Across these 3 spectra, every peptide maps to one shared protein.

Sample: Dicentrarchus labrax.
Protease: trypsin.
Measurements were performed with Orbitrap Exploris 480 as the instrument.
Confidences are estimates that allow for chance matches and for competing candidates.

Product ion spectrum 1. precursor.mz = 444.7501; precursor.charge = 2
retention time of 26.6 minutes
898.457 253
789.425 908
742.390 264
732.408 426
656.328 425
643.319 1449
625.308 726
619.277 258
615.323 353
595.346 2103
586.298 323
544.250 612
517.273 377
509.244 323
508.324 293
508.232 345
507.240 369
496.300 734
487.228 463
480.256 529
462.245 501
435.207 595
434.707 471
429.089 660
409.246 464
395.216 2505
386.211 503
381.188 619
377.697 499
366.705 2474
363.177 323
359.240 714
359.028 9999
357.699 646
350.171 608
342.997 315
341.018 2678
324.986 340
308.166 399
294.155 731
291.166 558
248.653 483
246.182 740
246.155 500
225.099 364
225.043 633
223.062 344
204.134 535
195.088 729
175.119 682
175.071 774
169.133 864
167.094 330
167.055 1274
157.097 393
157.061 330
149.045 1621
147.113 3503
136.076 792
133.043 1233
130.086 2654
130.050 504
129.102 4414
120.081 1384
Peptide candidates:
1. VGHSVYVK - 99%
Marked peaks: 129.102: a2, 130.086: y1-NH3, 136.076: immonium Y, 147.113: y1, 157.097: b2, 167.094: internal GH-CO, 195.088: internal GH, 225.099: internal HS, 246.182: y2, 294.155: b3, 350.171: internal SVY, 357.699: y6-H2O++, 363.177: b4-H2O, 366.705: y6++, 381.188: b4, 386.211: y7-H2O++, 395.216: y7++, 409.246: y3, 462.245: b5-H2O, 480.256: b5, 487.228: internal HSVY, 595.346: y5, 615.323: a6, 625.308: b6-H2O, 643.319: b6, 732.408: y6, 742.390: b7, 789.425: y7

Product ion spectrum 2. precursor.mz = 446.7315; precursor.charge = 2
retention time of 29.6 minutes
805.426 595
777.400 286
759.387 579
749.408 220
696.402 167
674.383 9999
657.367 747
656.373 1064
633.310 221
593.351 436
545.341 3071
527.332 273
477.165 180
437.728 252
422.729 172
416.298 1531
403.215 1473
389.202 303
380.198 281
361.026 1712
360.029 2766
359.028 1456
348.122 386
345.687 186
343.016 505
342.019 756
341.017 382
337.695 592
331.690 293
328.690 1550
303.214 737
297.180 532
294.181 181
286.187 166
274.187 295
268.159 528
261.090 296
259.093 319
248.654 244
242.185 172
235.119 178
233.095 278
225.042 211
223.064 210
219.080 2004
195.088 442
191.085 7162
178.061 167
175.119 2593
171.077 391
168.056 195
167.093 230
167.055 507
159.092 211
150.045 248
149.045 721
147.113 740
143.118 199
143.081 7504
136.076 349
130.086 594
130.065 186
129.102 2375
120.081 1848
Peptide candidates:
1. SMEELKR - 99%
Marked peaks: 175.119: y1, 191.085: a2, 219.080: b2, 233.095: internal ME-CO, 242.185: internal LK, 259.093: internal EE, 261.090: internal ME, 286.187: y2-NH3, 303.214: y2, 328.690: y5-H2O++, 337.695: y5++, 348.122: b3, 403.215: y6++, 416.298: y3, 437.728: prec-H2O++, 477.165: b4, 527.332: y4-H2O, 545.341: y4, 656.373: y5-H2O, 674.383: y5, 805.426: y6

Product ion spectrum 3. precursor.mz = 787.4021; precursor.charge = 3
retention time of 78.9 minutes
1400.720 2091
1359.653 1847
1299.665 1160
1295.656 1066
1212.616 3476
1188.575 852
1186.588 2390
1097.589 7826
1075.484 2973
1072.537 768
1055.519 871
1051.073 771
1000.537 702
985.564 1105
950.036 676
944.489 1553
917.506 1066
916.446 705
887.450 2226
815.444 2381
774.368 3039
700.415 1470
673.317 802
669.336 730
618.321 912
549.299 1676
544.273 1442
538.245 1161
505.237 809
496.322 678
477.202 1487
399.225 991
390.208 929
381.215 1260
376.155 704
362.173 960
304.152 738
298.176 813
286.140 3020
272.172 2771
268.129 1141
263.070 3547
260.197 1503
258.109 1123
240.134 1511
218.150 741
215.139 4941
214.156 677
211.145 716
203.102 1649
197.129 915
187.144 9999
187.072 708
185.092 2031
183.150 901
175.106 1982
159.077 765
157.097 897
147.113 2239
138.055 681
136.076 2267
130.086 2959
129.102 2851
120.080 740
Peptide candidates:
1. TTTLLEDSVTLNQEN[Deamidated]GFHVLK - 99%
Marked peaks: 120.080: immonium F, 129.102: y1-H2O, 130.086: y1-NH3, 147.113: y1, 175.106: a2, 185.092: b2-H2O, 203.102: b2, 260.197: y2, 286.140: b3-H2O, 304.152: b3, 399.225: b4-H2O, 496.322: y4, 700.415: y6, 815.444: y7, 944.489: y8, 1055.519: y9-NH3, 1072.537: y9, 1186.588: y10, 1299.665: y11, 1400.720: y12

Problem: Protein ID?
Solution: Complement component c3b, tandem duplicate 1 (LOC127354096, A0A8C4GSL5).